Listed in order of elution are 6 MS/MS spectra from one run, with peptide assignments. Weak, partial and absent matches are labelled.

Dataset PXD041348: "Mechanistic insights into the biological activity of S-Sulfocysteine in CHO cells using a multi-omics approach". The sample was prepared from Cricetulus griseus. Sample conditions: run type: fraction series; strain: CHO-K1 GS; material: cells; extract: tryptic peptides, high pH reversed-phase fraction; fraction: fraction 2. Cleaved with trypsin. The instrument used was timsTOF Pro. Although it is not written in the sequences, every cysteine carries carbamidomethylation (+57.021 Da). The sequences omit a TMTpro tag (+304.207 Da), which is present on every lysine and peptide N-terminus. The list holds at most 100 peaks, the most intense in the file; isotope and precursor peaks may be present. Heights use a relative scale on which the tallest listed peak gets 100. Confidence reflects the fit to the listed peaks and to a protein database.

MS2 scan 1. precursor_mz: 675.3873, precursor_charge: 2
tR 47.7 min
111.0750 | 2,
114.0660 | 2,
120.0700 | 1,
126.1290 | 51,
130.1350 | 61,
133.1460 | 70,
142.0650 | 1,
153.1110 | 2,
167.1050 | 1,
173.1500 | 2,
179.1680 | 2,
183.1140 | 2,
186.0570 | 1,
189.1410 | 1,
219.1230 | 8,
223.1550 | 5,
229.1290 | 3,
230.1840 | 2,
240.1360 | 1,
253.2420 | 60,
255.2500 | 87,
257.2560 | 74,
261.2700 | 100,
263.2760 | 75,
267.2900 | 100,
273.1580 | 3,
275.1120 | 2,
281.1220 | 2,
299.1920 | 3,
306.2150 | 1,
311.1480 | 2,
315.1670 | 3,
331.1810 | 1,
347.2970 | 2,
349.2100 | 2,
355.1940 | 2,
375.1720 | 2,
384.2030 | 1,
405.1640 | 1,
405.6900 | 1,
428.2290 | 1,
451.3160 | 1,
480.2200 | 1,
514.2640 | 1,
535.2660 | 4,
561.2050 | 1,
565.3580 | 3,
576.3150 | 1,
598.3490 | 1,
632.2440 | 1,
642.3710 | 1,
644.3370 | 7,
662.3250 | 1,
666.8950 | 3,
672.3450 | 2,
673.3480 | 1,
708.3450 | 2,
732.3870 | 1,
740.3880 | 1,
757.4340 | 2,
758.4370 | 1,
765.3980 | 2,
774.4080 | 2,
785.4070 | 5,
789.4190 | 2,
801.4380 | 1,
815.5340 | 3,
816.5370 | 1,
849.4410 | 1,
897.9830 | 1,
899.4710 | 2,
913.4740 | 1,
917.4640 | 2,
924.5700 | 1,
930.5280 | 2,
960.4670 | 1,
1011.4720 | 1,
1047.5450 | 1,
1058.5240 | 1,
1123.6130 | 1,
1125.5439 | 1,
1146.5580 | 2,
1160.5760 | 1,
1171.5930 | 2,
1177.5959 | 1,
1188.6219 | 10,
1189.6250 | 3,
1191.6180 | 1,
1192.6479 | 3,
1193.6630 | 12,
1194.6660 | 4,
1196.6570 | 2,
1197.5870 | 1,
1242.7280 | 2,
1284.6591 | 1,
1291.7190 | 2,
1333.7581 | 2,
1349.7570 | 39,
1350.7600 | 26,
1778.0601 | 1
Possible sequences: unidentified
Precursor neutral mass: 1348.760 Da

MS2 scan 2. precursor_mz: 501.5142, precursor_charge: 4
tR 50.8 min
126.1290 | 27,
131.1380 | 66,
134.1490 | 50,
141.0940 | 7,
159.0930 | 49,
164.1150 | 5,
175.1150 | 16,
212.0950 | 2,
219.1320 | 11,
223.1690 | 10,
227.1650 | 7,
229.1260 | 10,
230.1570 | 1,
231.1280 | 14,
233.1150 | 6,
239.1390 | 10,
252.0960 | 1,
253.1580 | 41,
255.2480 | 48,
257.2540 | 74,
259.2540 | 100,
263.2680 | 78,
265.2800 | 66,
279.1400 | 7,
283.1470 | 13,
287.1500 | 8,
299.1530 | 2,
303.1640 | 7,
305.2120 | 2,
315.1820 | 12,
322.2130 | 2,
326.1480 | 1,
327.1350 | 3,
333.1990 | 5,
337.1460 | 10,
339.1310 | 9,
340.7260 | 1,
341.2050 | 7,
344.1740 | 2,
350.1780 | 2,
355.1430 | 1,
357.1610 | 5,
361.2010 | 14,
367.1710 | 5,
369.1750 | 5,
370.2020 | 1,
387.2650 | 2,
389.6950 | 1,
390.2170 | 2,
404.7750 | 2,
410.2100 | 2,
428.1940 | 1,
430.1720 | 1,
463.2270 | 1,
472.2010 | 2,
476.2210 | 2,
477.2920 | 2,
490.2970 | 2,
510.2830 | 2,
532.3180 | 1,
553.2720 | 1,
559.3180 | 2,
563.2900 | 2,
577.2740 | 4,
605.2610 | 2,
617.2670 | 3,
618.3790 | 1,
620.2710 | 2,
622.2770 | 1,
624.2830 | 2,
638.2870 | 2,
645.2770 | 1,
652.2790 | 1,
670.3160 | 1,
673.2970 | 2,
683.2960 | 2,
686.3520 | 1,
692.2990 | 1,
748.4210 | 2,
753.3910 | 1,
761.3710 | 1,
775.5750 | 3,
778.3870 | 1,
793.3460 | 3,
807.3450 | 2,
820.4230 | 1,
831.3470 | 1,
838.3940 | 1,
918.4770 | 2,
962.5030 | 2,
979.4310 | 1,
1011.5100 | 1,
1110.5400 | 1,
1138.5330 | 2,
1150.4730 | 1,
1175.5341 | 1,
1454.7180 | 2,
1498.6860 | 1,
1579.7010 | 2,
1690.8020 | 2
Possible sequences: none found
Precursor neutral mass: 2002.028 Da

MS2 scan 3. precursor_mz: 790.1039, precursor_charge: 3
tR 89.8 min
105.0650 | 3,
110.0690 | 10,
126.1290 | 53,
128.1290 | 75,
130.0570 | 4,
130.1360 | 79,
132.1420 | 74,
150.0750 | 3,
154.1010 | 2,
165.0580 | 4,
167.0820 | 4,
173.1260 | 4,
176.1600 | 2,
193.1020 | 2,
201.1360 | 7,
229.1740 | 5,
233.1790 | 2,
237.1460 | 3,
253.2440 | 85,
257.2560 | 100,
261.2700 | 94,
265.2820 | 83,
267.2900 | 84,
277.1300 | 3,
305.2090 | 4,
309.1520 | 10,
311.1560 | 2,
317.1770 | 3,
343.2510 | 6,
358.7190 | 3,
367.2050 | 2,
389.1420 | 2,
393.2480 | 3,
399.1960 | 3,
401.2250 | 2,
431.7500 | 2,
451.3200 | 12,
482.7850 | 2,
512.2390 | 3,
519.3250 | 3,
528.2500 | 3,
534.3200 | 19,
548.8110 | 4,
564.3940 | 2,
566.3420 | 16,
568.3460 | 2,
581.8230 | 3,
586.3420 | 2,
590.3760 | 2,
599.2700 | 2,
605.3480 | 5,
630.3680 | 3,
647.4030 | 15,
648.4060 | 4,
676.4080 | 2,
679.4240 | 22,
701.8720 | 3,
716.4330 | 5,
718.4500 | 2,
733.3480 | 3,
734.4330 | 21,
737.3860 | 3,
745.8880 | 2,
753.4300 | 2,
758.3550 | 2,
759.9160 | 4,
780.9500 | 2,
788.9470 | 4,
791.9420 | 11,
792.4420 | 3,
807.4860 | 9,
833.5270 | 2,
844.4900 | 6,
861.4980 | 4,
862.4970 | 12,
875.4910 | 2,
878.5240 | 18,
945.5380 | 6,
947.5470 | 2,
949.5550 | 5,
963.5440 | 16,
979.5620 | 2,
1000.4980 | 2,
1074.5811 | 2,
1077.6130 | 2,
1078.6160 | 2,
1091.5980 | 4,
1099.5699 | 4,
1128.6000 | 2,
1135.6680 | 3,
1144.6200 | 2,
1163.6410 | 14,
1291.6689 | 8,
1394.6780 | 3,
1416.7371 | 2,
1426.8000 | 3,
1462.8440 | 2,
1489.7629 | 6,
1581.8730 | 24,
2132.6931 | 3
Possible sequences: unidentified
Precursor neutral mass: 2367.290 Da

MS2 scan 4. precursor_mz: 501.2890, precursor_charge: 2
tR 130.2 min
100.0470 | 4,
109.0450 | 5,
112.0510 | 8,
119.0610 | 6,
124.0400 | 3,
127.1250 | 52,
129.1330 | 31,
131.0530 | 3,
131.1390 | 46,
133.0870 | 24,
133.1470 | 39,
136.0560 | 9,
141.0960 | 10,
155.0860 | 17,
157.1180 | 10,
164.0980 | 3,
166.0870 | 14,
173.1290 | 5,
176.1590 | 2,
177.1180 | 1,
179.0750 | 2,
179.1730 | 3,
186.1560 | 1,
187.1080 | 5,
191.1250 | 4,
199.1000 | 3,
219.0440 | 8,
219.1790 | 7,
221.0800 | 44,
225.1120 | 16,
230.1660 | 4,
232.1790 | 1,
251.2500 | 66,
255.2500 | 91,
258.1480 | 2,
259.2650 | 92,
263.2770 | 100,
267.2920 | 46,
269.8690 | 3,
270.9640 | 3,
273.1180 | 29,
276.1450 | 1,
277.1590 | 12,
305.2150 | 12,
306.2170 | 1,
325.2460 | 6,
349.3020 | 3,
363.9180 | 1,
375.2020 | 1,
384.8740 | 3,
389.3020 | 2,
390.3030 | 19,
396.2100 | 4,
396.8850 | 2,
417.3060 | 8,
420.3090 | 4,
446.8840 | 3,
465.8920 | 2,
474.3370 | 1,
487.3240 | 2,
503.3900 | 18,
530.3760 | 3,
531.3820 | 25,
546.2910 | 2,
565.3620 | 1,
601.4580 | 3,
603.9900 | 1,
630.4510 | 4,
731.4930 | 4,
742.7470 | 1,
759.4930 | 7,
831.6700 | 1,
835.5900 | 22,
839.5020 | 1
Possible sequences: no confident match
Precursor neutral mass: 1000.563 Da

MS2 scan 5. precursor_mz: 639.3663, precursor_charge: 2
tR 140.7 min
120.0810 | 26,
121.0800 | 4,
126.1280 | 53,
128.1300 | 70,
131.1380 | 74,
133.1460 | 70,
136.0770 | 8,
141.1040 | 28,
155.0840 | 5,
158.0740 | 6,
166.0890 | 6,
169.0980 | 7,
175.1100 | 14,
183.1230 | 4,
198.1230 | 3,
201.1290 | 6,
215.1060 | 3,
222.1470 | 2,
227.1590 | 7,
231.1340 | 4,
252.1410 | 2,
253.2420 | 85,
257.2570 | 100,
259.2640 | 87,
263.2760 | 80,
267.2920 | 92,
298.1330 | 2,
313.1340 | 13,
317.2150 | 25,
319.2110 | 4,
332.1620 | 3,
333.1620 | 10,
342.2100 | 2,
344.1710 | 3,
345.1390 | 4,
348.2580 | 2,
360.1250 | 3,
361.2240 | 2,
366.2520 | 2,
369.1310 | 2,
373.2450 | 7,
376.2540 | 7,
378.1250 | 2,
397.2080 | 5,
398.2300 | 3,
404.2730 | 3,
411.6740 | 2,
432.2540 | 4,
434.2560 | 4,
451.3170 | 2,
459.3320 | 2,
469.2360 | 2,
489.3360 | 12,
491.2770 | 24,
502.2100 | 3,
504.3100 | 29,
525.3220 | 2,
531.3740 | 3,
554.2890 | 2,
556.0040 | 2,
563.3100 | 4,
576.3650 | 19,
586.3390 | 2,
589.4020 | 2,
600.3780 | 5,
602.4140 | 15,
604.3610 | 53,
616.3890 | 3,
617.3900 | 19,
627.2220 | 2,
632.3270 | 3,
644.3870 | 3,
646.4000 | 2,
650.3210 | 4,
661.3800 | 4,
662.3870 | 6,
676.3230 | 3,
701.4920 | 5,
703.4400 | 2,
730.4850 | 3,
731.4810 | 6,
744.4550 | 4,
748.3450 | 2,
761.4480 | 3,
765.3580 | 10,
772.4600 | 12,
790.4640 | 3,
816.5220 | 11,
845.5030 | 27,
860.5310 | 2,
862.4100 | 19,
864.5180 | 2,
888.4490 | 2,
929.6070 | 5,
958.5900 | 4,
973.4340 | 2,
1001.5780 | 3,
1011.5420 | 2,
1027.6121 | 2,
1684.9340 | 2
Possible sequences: unknown
Precursor neutral mass: 1276.718 Da

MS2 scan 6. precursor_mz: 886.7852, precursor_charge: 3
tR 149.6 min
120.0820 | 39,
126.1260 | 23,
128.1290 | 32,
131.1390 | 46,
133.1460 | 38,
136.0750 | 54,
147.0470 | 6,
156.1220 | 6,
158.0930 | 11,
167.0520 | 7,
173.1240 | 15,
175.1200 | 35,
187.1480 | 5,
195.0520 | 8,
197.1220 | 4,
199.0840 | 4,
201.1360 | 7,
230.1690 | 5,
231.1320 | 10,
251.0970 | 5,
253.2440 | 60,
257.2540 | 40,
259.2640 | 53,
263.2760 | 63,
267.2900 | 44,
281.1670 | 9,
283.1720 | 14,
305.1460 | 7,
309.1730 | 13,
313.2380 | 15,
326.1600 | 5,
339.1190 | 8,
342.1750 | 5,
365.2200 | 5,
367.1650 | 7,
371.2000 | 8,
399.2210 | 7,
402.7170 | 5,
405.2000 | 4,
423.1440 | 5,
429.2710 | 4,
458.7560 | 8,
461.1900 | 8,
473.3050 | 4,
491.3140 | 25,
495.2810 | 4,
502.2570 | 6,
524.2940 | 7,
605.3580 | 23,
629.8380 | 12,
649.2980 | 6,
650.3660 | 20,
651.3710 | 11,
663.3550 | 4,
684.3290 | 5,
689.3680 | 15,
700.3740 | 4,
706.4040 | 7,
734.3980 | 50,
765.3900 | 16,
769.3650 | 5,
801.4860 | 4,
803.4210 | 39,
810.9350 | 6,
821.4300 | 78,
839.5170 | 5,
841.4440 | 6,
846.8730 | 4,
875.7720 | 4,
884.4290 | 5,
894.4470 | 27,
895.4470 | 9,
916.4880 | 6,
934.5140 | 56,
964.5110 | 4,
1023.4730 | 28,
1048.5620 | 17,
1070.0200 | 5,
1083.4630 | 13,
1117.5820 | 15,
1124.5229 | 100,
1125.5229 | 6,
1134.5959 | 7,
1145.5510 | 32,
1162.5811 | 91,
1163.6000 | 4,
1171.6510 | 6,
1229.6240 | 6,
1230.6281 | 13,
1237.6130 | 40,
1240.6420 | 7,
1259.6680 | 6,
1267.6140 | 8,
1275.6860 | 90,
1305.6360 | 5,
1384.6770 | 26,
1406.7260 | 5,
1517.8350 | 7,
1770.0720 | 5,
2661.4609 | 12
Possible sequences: unknown
Precursor neutral mass: 2657.334 Da
Part of the spectrum fits: SVNESLNNLFITEEDYQALR, 3+, precursor 887.12. Ions: y1 (175.1200) | b2 (491.3140) | b3 (605.3580) | y5 (650.3660) | b4 (734.3980) | y6 (765.3900) | b5 (821.4300) | b6 (934.5140) | y8 (1023.4730) | b7 (1048.5620) | y9 (1124.5229) | y10 (1237.6130) | b9 (1275.6860) | y11 (1384.6770)